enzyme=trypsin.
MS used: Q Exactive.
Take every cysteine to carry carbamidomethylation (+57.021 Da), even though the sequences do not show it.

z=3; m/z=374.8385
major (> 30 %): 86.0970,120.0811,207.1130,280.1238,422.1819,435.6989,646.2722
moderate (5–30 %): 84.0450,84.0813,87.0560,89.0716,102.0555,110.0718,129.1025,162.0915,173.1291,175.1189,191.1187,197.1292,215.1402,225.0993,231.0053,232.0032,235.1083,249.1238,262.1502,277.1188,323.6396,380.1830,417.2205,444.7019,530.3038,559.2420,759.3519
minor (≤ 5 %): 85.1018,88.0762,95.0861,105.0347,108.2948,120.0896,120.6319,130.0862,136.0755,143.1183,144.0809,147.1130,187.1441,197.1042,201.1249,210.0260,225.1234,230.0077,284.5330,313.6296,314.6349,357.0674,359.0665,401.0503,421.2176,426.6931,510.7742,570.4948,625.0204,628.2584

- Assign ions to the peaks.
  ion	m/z
imm. E-H2O	84.05
imm. L/I	86.10
imm. E	102.06
imm. H	110.07
imm. F	120.08
internal LS-CO	173.13
y(1)	175.12
internal SH-CO	197.10
internal LS	201.12
a(2)	207.11
internal SH	225.10
b(2)	235.11
internal FE-CO	249.12
y(2)	262.15
internal FE	277.12
y(4) 2+	280.12
y(5)-H2O 2+	314.63
y(5) 2+	323.64
y(6) 2+	380.18
y(3)	422.18
y(7)-H2O 2+	435.70
y(7) 2+	444.70
y(4)	559.24
y(5)-H2O	628.26
y(5)	646.27
y(6)	759.35

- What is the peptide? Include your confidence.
    SFELSHCSR [0.99]

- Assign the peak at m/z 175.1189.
  The peak at m/z 175.1189 is assigned to y(1), which represents the last residue (R), charge 1+.

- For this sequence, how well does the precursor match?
  The theoretical m/z is 374.8381, which gives an error of +1.1 ppm.

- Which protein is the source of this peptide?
  Probable methyltransferase PMT3 (At4g14360, Q93YV7), residues 271 to 279.

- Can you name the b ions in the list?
  b2.